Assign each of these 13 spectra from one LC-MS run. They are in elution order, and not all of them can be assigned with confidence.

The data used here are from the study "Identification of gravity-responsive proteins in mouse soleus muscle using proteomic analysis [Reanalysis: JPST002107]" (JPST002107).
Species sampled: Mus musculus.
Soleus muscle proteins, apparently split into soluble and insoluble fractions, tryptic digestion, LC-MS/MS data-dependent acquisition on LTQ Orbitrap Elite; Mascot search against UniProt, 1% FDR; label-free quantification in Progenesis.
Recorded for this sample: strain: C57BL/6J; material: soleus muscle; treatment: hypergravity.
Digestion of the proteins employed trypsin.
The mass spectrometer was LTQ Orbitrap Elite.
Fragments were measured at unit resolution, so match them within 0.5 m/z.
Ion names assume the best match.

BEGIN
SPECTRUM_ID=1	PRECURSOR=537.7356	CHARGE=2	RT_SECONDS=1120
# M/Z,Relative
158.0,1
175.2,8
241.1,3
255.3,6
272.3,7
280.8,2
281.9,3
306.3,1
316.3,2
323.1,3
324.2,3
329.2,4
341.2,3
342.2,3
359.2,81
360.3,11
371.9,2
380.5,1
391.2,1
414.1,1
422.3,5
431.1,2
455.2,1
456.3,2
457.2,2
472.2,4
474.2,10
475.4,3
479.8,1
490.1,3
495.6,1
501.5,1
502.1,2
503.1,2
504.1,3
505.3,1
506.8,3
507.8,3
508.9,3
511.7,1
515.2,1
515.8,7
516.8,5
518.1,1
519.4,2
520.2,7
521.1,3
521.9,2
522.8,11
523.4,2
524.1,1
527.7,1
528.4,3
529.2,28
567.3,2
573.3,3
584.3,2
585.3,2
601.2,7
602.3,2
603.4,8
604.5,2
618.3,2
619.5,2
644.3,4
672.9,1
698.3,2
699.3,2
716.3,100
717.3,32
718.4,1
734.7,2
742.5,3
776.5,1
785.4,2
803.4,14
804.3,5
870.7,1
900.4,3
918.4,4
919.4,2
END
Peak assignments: y1 175.2 | y2 272.3 | y3 359.2 | y4 474.2 | y5 603.4 | b4 472.2 | b5 601.2 | b6 716.3 | b7 803.4 | b8 900.4 | y3-H2O 341.2 | y4-H2O 456.3 | y5-H2O 585.3 | y6-NH3 742.5 | b6-H2O 698.3 | y3 iso1 360.3 | b5 iso1 602.3 | y5 iso1 604.5 | b6 iso1 717.3 | b7 iso1 804.3
Candidate: C[Pyro-carbamidomethyl]ATREDSPR
Confidence: medium, 70%
Close rivals: other, very low, 30%

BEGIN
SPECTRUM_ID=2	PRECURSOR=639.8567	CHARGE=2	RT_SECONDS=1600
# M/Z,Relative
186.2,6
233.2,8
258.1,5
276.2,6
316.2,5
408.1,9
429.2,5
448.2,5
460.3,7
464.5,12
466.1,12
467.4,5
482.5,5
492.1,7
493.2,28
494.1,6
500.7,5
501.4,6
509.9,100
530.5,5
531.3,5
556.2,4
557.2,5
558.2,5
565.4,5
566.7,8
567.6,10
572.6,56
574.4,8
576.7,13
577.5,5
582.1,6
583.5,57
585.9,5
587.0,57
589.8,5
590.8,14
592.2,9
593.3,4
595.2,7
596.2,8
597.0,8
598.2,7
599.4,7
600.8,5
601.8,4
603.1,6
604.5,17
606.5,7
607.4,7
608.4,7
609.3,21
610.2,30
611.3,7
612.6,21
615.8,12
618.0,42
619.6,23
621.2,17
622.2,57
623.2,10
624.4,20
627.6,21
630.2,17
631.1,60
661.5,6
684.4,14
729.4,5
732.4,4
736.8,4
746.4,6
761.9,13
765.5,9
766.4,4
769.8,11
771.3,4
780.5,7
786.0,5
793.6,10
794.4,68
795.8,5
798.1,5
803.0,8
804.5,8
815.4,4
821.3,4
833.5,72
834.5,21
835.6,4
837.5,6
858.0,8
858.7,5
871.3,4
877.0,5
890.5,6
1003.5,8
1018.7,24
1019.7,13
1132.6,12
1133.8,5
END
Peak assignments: no assignments
Candidate: unknown

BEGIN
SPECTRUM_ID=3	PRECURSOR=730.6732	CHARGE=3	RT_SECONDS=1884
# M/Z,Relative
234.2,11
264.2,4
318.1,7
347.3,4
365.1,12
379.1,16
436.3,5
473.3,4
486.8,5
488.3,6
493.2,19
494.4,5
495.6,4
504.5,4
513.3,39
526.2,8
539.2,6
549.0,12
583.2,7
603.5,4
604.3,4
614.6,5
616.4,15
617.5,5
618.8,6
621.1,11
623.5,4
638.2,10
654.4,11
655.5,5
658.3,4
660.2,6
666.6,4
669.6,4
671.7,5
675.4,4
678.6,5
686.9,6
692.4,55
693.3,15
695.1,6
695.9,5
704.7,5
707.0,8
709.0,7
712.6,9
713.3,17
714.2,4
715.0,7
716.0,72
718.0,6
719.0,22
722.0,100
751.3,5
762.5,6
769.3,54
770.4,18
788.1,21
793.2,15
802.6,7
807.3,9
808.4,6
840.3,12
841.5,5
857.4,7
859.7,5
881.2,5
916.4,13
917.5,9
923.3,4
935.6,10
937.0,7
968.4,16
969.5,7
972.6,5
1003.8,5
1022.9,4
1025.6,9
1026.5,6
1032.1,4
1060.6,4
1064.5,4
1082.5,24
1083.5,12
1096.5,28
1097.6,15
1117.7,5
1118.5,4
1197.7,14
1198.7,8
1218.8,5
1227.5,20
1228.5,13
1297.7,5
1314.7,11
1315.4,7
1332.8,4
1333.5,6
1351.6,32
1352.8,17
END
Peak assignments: y6 488.3 | y8 616.4 | y12 916.4 | y14 1060.6 | y19^2 793.2 | y22^3 654.4 | b6 762.5 | b8 972.6 | b16^2 788.1 | y13-H2O^2 493.2 | b17-H2O^2 807.3 | b12^2 or b21-H2O^3 638.2 | y8 iso1 617.5 | y12 iso1 917.5
Candidate: C[Pyro-carbamidomethyl]SSC[Carbamidomethyl]KRPITGGSGGGEGAGLGGGK
Confidence: medium, 70%
Close rivals: other, very low, 30%

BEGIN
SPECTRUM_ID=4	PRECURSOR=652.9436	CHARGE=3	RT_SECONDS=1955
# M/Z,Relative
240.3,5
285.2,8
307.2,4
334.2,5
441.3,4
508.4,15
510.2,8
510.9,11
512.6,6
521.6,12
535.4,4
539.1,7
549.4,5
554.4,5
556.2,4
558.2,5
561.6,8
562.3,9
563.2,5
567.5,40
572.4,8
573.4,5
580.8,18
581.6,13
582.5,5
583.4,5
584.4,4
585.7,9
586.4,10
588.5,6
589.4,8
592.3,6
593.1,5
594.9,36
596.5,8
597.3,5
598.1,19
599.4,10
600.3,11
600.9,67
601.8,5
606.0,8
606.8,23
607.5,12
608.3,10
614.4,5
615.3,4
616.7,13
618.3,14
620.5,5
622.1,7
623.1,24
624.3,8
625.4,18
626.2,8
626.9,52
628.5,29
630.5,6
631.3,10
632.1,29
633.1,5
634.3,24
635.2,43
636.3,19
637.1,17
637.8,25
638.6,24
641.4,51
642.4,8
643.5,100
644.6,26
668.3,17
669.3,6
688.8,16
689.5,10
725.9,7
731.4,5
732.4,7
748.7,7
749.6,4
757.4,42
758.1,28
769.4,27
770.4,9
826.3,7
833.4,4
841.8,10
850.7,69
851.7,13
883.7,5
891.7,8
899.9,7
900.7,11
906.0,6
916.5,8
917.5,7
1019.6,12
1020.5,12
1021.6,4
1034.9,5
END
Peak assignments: y2 307.2 | y4 508.4 | y5 668.3 | y6 769.4 | y7 916.5 | y10^2 688.8 | y11^2 757.4 | y12^2 850.7 | y12^3 567.5 | y13^2 899.9 | b7^2 441.3 | b8^2 521.6 | b9^2 594.9 | b14^2 906.0 | y5 iso1 669.3 | y6 iso1 770.4
Candidate: GTVWHK[Carbamidomethyl]DC[Carbamidomethyl]FTC[Carbamidomethyl]SNC[Carbamidomethyl]K
Confidence: low, 40%
Close rivals: GTVWHKD[Carbamidomethyl]C[Carbamidomethyl]FTC[Carbamidomethyl]SNC[Carbamidomethyl]K, very low, 30%; other, very low, 30%

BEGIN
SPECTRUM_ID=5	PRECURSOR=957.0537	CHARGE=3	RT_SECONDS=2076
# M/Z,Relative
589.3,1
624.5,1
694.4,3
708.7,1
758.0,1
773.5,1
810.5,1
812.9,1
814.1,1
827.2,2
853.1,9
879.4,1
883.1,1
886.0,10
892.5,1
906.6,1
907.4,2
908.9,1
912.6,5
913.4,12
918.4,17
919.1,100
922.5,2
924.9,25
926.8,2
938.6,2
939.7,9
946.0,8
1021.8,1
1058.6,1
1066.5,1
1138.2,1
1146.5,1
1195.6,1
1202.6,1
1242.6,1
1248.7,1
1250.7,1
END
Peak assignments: y21-H3PO4^3 853.1 | p-H3PO4^3 924.9
Candidate: QSHQNEEEEDEAVS[Phospho]TEHWHQSPR
Confidence: low, 45%
Close rivals: QSHQNEEEEDEAVSTEHWHQS[Phospho]PR, very low, 20%; QSHQNEEEEDEAVST[Phospho]EHWHQSPR, very low, 10%; other, very low, 25%

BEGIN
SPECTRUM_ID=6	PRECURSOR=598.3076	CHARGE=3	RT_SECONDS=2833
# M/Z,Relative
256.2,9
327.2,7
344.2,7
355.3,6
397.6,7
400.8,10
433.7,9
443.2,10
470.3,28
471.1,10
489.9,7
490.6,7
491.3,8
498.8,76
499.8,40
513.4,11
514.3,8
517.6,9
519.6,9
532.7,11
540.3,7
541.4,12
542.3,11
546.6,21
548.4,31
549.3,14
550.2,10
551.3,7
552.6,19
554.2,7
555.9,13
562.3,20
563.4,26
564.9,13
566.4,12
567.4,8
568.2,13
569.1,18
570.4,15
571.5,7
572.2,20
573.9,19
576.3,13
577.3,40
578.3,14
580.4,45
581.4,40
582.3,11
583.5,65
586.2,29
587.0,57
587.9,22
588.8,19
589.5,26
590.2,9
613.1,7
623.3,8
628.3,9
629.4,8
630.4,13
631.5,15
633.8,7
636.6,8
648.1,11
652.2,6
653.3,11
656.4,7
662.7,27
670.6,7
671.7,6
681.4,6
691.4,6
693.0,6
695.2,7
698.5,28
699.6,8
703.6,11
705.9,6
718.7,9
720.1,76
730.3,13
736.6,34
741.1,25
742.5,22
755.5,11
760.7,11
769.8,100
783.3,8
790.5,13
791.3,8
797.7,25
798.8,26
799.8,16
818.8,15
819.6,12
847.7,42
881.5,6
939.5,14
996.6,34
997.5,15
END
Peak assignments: y8 996.6 | y8^2 498.8 | y9^2 548.4 | y11^2 662.7 | y12^2 720.1 | y13^2 769.8 | y15^2 847.7 | b3 256.2 | b4 355.3 | b5 470.3 | b7 698.5 | b8 797.7 | y7-H2O 881.5 | b5 iso1 471.1 | b7 iso1 699.6 | y8 iso1 997.5
Candidate: VGVVDEVVPEDQVH[Carbamidomethyl]SK
Confidence: very low, 20%
Close rivals: VGVVDEVVPE[Carbamidomethyl]DQVHSK, very low, 10%; VGVVDEVVPED[Carbamidomethyl]QVHSK, very low, 5%; other, medium, 65%

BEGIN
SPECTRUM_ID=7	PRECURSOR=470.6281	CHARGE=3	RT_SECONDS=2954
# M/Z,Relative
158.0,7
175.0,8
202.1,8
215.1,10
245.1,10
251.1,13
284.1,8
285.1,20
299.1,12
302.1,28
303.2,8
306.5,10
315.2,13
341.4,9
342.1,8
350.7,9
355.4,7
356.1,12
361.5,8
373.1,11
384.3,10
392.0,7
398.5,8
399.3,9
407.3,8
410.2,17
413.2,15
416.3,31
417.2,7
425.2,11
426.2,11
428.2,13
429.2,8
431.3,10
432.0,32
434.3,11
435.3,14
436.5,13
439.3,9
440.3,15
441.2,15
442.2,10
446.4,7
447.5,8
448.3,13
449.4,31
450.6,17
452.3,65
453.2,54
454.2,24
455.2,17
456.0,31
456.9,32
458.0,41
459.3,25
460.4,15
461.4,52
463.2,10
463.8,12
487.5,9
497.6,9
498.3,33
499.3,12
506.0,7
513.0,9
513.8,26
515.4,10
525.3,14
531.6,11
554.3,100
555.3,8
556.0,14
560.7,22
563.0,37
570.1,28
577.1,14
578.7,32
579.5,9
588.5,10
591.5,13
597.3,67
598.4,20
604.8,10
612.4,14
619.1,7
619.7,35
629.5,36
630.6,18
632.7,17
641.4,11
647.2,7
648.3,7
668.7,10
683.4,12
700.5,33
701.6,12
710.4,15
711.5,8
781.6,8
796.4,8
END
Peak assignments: y3 416.3 | y4 515.4 | y5 629.5 | y6 700.5 | y6^2 350.7 | y7^2 407.3 | y8^2 456.9 | b3 384.3 | b5 597.3 | b6 710.4 | b10^2 554.3 | y5-NH3 612.4 | y3 iso1 417.2 | b5 iso1 598.4 | y5 iso1 630.6 | y6 iso1 701.6 | b6 iso1 711.5
Candidate: [Carbamidomethyl]-GRLNVLANVIRK
Confidence: medium, 80%
Close rivals: other, very low, 20%

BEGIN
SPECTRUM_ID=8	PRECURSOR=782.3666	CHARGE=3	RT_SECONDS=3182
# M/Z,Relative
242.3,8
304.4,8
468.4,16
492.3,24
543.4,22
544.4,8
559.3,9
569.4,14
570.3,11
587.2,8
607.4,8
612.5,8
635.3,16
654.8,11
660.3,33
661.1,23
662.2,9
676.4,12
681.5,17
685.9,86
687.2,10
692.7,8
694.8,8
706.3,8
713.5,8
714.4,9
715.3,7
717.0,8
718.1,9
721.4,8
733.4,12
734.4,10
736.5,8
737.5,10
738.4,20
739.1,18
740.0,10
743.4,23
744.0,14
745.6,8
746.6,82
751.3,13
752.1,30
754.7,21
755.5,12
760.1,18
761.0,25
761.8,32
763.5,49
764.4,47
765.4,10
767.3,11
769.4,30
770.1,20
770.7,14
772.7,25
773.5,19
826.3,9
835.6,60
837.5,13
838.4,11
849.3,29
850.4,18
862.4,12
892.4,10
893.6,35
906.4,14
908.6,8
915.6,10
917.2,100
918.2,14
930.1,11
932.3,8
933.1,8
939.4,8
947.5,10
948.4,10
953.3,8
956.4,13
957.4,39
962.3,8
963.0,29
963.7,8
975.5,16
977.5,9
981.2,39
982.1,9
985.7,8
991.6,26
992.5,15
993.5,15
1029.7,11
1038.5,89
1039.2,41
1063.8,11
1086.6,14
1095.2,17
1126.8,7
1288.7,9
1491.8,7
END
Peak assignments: y4 607.4 | y4^2 304.4 | y7^2 492.3 | y12^2 685.9 | y13^2 743.4 | y15^2 835.6 | y16^2 917.2 | y17^2 981.2 | y18^2 1038.5 | y18^3 692.7 | y19^2 1095.2 | b5 676.4 | b8 975.5 | b8-H2O 957.4 | a2 242.3
Candidate: [Carbamidomethyl]-VIDKYLADGGSADTC[Carbamidomethyl]DEFRR
Confidence: very low, 30%
Close rivals: other, medium, 70%

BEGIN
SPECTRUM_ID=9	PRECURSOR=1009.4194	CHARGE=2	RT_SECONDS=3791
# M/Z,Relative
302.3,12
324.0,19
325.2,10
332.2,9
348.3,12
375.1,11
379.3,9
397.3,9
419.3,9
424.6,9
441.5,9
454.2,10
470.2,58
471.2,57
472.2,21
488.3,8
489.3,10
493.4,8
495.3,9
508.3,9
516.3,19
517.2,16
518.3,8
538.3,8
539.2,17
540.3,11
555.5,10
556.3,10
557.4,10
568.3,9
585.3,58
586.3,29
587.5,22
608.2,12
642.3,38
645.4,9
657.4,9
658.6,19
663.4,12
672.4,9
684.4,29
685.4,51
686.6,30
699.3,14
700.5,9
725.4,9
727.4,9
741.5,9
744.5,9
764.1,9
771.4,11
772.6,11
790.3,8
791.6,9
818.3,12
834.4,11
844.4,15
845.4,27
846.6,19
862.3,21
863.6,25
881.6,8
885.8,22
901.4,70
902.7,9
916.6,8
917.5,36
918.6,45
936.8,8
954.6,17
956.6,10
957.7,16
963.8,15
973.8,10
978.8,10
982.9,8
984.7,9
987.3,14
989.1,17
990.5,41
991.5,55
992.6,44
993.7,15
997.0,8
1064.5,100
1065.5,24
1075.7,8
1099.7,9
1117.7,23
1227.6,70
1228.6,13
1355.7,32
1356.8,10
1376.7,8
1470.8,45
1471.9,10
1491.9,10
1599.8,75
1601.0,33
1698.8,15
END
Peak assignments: y3 470.2 | y4 642.3 | y5 741.5 | y6 901.4 | y7 1064.5 | y8 1227.6 | y9 1355.7 | y10 1470.8 | y11 1599.8 | y12 1698.8 | b4 419.3 | b6 663.4 | b7 791.6 | b8 954.6 | b9 1117.7 | b11 1376.7 | b3-H2O 302.3 | b6-H2O 645.4 | y7 iso1 1065.5 | y8 iso1 1228.6 | y9 iso1 1356.8 | y10 iso1 1471.9
Candidate: FTAVEDQYYC[Carbamidomethyl]VD[Carbamidomethyl]C[Carbamidomethyl]YK
Confidence: medium, 70%
Close rivals: FTAVEDQYYC[Carbamidomethyl]VDC[Carbamidomethyl]YK[Carbamidomethyl], very low, 5%; other, very low, 25%

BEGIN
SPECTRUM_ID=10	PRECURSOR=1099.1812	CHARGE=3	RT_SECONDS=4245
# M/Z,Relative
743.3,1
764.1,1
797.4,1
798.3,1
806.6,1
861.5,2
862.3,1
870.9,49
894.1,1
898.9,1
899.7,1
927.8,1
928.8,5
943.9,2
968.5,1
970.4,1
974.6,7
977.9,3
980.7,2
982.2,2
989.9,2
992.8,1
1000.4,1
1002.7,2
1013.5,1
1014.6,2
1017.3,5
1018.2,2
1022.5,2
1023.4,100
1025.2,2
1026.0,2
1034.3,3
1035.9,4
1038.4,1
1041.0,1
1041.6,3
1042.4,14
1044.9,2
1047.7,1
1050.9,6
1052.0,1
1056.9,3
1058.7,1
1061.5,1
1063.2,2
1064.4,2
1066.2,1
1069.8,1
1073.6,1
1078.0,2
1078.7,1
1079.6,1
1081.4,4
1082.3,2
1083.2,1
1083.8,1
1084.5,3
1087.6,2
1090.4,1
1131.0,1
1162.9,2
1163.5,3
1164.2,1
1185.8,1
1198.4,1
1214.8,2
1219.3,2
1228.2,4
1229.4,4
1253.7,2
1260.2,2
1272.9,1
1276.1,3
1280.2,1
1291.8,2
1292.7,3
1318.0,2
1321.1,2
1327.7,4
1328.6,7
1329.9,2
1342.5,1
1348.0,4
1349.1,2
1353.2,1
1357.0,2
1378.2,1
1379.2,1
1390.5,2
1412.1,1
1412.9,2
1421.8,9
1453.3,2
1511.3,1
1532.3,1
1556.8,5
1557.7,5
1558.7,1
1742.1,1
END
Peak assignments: no assignments
Candidate: no confident match

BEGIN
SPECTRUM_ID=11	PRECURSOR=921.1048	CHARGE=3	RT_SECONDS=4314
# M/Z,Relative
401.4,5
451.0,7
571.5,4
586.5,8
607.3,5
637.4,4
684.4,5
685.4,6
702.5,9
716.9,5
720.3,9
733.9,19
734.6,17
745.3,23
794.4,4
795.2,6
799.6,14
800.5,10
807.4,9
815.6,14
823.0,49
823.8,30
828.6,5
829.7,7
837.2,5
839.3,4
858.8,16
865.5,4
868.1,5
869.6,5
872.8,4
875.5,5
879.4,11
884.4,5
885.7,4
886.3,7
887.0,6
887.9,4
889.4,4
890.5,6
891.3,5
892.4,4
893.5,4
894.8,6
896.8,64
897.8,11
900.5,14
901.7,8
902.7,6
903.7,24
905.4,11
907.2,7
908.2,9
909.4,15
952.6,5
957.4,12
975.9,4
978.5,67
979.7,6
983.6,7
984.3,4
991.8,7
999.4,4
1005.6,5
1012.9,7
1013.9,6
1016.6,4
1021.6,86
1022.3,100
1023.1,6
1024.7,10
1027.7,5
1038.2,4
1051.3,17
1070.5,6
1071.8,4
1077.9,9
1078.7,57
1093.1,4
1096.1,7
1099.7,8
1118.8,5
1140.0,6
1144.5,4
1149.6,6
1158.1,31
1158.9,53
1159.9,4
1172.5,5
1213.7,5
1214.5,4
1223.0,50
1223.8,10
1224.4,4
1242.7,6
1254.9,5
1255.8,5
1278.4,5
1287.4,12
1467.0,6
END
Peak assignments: y5 702.5 | y6 799.6 | y7 900.5 | y9 1070.5 | y14^2 794.4 | y15^2 823.0 | y16^2 896.8 | y17^2 978.5 | y18^2 1021.6 | y19^2 1077.9 | y20^2 1158.1 | y21^2 1223.0 | y21^3 815.6 | y22^2 1287.4 | y22^3 858.8 | b5 607.3 | b6 720.3 | b7 807.4 | y5-H2O 684.4 | b13^2 or y13^2 745.3
Candidate: STEEC[Carbamidomethyl]LSYFGVSETTGLTPDQVK[Carbamidomethyl]R
Confidence: low, 40%
Close rivals: STEEC[Carbamidomethyl]LSYFGVSETTGLTPD[Carbamidomethyl]QVKR, very low, 30%; other, very low, 30%

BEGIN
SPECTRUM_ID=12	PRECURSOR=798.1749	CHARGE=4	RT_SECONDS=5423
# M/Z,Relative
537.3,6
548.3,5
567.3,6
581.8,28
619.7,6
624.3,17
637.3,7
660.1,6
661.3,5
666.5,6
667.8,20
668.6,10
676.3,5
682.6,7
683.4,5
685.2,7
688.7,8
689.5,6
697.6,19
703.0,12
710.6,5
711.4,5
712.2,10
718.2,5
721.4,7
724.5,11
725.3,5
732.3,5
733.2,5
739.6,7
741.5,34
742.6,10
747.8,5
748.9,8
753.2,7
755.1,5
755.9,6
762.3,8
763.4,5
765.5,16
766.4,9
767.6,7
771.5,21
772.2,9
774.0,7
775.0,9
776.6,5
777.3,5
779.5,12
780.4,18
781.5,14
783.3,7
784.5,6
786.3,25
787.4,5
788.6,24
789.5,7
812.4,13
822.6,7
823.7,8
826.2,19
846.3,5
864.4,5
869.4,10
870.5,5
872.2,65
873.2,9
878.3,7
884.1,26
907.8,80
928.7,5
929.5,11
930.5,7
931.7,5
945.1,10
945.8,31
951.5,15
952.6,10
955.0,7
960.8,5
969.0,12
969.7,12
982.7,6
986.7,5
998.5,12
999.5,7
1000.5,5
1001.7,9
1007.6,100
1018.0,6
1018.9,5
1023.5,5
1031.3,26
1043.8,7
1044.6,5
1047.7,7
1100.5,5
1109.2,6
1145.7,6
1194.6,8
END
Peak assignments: y5 624.3 | y12^2 703.0 | y16^2 872.2 | y26^3 907.8 | y29^3 1007.6 | b14^2 667.8 | b15^2 724.5 | b9-NH3 780.4 | b9-H2O or y21^3 779.5
Candidate: VADALANAAGHLDDLPGALSALSDLH[Carbamidomethyl]AHKLR
Confidence: very low, 35%
Close rivals: VADALANAAGHLDDLPGALSALSDLHAH[Carbamidomethyl]KLR, very low, 15%; VADALANAAGHLDDLPGALSALSDLHAHK[Carbamidomethyl]LR, very low, 10%; VADALANAAGHLDDLPGALSALSD[Carbamidomethyl]LHAHKLR, very low, 10%; other, very low, 30%

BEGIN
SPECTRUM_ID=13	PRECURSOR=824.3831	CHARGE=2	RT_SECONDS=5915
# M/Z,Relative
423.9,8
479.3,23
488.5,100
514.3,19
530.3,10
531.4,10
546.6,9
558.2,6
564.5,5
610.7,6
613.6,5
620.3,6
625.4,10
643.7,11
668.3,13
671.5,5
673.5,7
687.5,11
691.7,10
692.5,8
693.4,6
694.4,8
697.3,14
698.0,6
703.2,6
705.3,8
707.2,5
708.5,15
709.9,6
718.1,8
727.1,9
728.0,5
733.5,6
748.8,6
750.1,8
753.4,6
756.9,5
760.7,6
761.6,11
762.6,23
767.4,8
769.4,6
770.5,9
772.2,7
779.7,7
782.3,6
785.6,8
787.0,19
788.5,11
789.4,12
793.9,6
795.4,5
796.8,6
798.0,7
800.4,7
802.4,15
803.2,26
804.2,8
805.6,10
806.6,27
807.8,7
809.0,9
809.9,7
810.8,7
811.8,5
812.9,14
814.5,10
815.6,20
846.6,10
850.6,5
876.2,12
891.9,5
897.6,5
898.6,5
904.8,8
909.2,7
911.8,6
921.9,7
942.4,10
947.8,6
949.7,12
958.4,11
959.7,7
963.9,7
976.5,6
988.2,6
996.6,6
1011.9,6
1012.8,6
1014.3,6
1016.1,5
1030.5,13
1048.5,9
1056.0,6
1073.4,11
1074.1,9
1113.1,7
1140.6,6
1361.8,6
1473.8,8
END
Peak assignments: y4 531.4 | y6 846.6 | y6^2 423.9 | y7^2 488.5 | b5 558.2 | b7 802.4 | b12 1473.8 | y4-NH3 514.3 | y7-NH3 958.4 | a5 530.3 | p-H2O^2 815.6
Candidate: C[Pyro-carbamidomethyl]LGPFDEWESRLR
Confidence: low, 60%
Close rivals: other, low, 40%